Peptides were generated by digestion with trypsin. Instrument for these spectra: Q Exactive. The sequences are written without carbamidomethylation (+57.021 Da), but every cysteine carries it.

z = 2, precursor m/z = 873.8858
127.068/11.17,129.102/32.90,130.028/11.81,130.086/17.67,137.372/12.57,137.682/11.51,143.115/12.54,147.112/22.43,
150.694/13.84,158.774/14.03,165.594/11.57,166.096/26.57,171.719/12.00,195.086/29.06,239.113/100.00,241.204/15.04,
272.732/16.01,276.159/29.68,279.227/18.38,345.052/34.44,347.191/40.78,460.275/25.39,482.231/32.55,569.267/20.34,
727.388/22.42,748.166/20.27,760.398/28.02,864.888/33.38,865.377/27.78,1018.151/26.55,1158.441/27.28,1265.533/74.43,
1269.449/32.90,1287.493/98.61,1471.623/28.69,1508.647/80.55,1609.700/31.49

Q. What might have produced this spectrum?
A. HTSGVSTEDEDEIAEK
Est. probability: 0.99

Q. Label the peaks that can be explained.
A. 147.112 (y1); 276.159 (y2); 347.191 (y3); 460.275 (y4); 1265.533 (y11); 1508.647 (y14); 1609.700 (y15); 239.113 (b2); 482.231 (b5); 569.267 (b6); 1158.441 (b11); 1287.493 (b12); 1471.623 (b14); 129.102 (y1-H2O); 130.086 (y1-NH3); 864.888 (parent-H2O²⁺); 865.377 (parent-NH3²⁺)

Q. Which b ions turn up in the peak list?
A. b2, b5, b6, b11, b12 and b14.

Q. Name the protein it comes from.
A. ABCC9 (MEDL_63828, A0A8S3VBW3), residues 668 to 683.

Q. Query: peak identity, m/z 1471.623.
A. Assignment for m/z 1471.623: b14, i.e. the first 14 residues (HTSGVSTEDEDEIA), charge 1+.

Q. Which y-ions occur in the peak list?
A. y1, y2, y3, y4, y11, y14 and y15.